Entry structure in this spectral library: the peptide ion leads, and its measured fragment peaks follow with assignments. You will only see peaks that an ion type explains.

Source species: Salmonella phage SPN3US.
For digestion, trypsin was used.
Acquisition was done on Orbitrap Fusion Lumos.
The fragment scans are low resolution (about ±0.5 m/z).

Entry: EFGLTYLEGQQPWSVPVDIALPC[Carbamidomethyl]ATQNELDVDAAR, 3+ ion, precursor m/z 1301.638
175.07=399 y1
229.06=190 y2-NH3
317.09=673 y3
432.20=486 y4
530.24=295 b5-H2O
531.25=656 y5
548.24=186 b5
646.21=336 y6
693.21=223 b6-H2O
711.25=198 b6
759.27=274 y7
780.41=999 y14++
806.35=218 b7-H2O
824.35=193 b7
836.98=207 y15++
888.38=204 y8
1002.35=296 y9
1003.38=190 y9 isotope
1138.47=160 b10
1231.46=178 y11
Confidence: confident, 99%